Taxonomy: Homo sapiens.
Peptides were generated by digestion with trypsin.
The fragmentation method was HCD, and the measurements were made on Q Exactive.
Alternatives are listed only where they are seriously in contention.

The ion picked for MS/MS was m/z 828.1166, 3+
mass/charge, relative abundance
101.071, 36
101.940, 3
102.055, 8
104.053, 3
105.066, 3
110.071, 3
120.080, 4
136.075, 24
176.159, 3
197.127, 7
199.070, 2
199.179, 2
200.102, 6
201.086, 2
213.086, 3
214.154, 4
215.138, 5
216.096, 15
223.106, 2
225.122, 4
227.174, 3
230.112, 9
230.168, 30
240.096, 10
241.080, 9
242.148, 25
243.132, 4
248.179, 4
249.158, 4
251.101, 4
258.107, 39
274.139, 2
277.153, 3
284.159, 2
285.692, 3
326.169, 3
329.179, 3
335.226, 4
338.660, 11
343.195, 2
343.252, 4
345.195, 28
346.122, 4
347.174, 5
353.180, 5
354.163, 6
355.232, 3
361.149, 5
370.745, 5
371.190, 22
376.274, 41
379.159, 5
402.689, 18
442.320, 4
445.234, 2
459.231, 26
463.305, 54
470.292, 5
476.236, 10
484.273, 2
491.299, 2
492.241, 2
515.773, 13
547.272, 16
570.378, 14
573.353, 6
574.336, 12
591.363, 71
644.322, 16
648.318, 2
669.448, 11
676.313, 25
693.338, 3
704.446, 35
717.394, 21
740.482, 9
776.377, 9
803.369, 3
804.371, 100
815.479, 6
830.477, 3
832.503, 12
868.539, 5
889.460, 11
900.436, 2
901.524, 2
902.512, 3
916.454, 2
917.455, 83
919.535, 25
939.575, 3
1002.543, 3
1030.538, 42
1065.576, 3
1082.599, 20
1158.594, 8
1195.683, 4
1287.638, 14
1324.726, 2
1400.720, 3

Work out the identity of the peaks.
m/z 101.071: imm. Q
m/z 102.055: imm. E
m/z 104.053: imm. M
m/z 136.075: imm. Y
m/z 199.179: int II-CO
m/z 201.086: int AE
m/z 214.154: int QI-CO
m/z 215.138: int EI-CO
m/z 216.096: int SQ
m/z 223.106: int YS-CO
m/z 225.122: int EI-H2O
m/z 227.174: int II
m/z 230.112: int EQ-CO
m/z 230.168: tag ion
m/z 240.096: int EQ-H2O
m/z 242.148: int QI
m/z 243.132: int EI
m/z 249.158: int IY-CO
m/z 251.101: int YS
m/z 258.107: int EQ
m/z 277.153: int IY
m/z 329.179: int SQI
m/z 345.195: b1+
m/z 353.180: int EQI-H2O
m/z 355.232: int QII
m/z 361.149: int YSQ-H2O
m/z 371.190: int EQI
m/z 376.274: y1+
m/z 379.159: int YSQ
m/z 463.305: y2+
m/z 476.236: b2+
m/z 484.273: int EQII
m/z 492.241: int IYSQ
m/z 547.272: b3+
m/z 573.353: y3-H2O+
m/z 574.336: y3-NH3+
m/z 591.363: y3+
m/z 648.318: a4+
m/z 676.313: b4+
m/z 704.446: y4+
m/z 776.377: a5+
m/z 804.371: b5+
m/z 815.479: y5-NH3+
m/z 832.503: y5+
m/z 889.460: a6+
m/z 900.436: b6-NH3+
m/z 901.524: y6-H2O+
m/z 902.512: y6-NH3+
m/z 917.455: b6+
m/z 919.535: y6+
m/z 1002.543: a7+
m/z 1030.538: b7+
m/z 1065.576: y7-NH3+
m/z 1082.599: y7+
m/z 1158.594: b8+
m/z 1195.683: y8+
m/z 1287.638: b9+
m/z 1324.726: y9+
m/z 1400.720: b10+

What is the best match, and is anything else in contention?
(+229.16)-N(+0.98)MAEQIIQEIYSQIQSK(+229.16) [99%]

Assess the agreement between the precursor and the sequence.
A theoretical m/z of 828.1136 puts the error at +3.6 ppm.

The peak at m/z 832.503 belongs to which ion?
The ion y5+ accounts for m/z 832.503: the last 5 residues (QIQSK), charge 1+.

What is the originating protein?
Transketolase (TKT, P29401), residues 265 to 281.

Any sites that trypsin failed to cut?
No missed cleavages.